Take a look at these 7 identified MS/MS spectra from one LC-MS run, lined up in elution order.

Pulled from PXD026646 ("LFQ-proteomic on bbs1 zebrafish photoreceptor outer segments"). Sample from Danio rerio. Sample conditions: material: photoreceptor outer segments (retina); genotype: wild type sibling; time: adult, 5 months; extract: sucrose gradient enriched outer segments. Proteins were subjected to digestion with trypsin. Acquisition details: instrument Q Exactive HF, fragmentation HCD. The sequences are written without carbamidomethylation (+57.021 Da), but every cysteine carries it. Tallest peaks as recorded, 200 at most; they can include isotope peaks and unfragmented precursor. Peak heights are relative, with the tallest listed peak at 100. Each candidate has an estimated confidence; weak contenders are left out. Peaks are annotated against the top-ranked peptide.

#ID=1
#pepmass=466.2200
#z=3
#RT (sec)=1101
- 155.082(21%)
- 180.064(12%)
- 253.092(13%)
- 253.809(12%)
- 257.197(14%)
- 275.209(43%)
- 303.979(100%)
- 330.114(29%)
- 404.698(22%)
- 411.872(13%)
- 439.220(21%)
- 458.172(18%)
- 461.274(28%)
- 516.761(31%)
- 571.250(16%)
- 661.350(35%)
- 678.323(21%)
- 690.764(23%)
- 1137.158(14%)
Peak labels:
  257.20 y2-H2O
  275.21 y2
  330.11 b3-H2O
  404.70 y7^2
  458.17 b4-H2O
  461.27 y4
  516.76 y9-NH3^2
  571.25 b5-H2O
  661.35 y6
Match: EAM(+15.99)QLM(+15.99)AEADKK [good]
Explained intensity: 48%
Source protein: Zgc:112161 (napba, Q502J1)
Location: 9-20
Neutral mass: 1395.638 Da

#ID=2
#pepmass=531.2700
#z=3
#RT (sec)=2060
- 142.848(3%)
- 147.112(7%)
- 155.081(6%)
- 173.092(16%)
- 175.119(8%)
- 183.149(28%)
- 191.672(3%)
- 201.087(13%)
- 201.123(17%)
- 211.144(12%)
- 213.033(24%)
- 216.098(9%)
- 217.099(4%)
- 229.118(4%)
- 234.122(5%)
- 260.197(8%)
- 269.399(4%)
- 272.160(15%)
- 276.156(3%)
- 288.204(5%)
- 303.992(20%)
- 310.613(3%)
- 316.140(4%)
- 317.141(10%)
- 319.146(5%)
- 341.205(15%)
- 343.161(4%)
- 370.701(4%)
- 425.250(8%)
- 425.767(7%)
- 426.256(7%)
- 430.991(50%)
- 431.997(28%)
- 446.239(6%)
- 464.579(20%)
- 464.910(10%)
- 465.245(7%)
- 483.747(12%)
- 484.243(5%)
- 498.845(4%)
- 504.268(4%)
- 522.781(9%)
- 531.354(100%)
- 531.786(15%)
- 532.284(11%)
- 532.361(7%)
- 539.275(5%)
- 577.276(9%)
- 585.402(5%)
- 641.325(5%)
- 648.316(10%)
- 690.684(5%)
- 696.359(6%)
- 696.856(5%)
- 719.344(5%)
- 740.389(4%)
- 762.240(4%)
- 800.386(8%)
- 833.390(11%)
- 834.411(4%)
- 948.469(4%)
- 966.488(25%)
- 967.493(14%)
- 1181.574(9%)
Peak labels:
  147.11 y1
  173.09 a2
  201.09 b2
  276.16 y2
  370.70 y6^2
  464.58 y12^3
  464.91 y12^3 M+1
  465.25 internal EVHV
  483.75 y8^2
  504.27 y4
  641.33 y5
  696.36 y12^2
  696.86 y12^2 M+1
  740.39 y6
  948.47 y8-H2O
  966.49 y8
  967.49 y8 M+1
  1181.57 y10
Match: AEPISQPEVHVEEK [firm]
Explained intensity: 24%
Source protein: Ras GTPase-activating protein-binding protein 1 isoform X1 (g3bp1, A0A8M2BKD5)
Location: 213-226
Neutral mass: 1590.788 Da
Another precursor seems to contribute: DINAAMAAER (2+), giving y1 175.12, b2 229.12, b3 343.16, y4 446.24, y5 577.28, y6 648.32, y8 833.39

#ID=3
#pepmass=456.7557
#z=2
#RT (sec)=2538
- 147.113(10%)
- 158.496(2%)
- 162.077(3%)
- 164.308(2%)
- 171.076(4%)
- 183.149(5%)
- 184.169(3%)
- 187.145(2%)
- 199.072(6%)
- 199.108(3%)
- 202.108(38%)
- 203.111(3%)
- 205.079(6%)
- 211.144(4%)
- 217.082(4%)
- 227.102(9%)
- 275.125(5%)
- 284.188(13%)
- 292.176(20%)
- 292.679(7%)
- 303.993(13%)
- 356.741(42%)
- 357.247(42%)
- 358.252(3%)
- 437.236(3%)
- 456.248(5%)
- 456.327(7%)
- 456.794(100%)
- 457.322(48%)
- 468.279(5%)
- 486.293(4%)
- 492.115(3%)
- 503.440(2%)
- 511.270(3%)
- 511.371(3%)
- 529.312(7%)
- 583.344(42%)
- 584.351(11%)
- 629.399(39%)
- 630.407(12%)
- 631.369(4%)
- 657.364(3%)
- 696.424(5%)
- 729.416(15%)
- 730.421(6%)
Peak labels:
  147.11 y1
  199.07 b2-H2O
  217.08 b2
  292.18 y5^2
  292.68 y5^2 M+1
  357.25 y3
  358.25 y3 M+1
  437.24 internal LPEP
  468.28 y4-H2O
  486.29 y4
  583.34 y5
  584.35 y5 M+1
  696.42 y6
Match: ESLPEPIK [firm]
Explained intensity: 28%
Source protein: Synapsin-1 (syn2b, A0A0R4IJU5)
Location: 436-443
Neutral mass: 911.497 Da

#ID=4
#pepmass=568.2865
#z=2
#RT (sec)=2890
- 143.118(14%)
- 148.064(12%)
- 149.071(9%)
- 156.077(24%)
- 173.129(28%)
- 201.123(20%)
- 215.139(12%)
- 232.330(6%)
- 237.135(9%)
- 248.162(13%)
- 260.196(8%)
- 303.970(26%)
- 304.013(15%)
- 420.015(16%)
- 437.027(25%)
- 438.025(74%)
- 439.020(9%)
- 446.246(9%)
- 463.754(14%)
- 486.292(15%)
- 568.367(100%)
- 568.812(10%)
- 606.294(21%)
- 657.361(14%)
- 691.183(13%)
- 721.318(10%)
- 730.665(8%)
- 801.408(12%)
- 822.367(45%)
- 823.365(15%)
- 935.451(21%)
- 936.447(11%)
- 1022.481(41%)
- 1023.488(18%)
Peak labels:
  173.13 a2
  201.12 b2
  260.20 y2
  606.29 y5
  721.32 y6
  822.37 y7
  823.37 y7 M+1
  935.45 y8
  936.45 y8 M+1
  1022.48 y9
  1023.49 y9 M+1
Match: ISITDCGELK [firm]
Explained intensity: 34%
Source protein: Peptidyl-prolyl cis-trans isomerase (ppifb, Q3B738)
Location: 183-192
Neutral mass: 1134.558 Da

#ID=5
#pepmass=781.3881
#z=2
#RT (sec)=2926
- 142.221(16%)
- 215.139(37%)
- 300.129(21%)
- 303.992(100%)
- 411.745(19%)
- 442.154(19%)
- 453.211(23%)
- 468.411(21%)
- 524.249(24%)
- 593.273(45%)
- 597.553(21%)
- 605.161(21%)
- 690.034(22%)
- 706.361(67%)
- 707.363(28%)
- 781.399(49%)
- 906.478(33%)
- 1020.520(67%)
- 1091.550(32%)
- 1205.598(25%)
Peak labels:
  215.14 a2
  300.13 internal NNA
  453.21 b4-H2O
  524.25 b5-H2O
  593.27 y5
  706.36 y6
  707.36 y6 M+1
  906.48 y8
  1020.52 y9
  1091.55 y10
  1205.60 y11
Match: EINNANSILTDETK [good]
Explained intensity: 58%
Source protein: DnaJ (Hsp40) homolog, subfamily C, member 5 gamma a (dnajc5ga, Q7ZW85)
Location: 65-78
Neutral mass: 1560.762 Da

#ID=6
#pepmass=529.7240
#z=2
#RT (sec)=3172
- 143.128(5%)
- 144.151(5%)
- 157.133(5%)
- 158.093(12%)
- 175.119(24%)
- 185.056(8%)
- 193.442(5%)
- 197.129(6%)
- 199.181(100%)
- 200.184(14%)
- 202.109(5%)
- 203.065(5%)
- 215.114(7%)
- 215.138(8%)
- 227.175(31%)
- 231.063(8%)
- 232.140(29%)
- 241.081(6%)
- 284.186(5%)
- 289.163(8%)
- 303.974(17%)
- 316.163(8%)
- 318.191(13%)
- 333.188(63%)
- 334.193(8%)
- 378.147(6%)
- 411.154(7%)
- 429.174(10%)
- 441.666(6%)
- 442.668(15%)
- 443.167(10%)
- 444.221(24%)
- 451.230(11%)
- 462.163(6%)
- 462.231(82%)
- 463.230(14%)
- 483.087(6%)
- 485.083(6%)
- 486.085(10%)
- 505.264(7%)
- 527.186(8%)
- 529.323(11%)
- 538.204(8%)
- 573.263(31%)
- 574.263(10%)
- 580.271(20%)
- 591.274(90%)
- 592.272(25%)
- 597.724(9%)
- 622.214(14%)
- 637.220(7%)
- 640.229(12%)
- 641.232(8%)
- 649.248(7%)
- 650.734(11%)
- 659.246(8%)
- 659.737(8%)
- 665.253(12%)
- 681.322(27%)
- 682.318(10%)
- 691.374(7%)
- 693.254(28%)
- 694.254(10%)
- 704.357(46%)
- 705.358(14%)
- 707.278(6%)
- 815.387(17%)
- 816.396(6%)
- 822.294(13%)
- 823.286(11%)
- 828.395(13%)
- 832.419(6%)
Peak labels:
  158.09 y1-NH3
  175.12 y1
  203.07 a2
  231.06 b2
  451.23 y3
  580.27 y4
  681.32 y5
  828.40 y6
Match: DDFTEFER [good]
Explained intensity: 11%
Source protein: Eukaryotic translation initiation factor 3 subunit J-A (eif3ja, Q7SXU0)
Location: 145-152
Neutral mass: 1057.433 Da

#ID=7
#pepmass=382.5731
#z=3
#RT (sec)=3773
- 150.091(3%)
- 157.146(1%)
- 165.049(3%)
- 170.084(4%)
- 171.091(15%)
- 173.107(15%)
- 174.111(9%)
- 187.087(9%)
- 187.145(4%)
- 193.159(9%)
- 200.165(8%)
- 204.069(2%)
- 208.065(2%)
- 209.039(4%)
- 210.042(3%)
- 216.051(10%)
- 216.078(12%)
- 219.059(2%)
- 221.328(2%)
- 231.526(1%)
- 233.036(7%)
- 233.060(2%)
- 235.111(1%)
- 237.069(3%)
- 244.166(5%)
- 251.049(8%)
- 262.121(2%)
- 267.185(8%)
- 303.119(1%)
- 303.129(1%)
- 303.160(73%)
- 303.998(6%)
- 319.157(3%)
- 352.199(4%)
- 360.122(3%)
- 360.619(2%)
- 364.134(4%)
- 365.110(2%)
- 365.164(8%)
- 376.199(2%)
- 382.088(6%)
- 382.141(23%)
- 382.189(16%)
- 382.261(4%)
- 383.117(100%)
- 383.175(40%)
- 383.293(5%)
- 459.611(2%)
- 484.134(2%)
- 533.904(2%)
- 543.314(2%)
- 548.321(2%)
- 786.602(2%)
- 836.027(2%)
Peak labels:
  244.17 y2
  352.20 b3
  548.32 b5
Match: THLPVQLIPK [good]
Explained intensity: 2%
Source protein: Cytosolic sulfotransferase 1 (sult1st1, Q6PH37)
Location: 112-121
Neutral mass: 1144.697 Da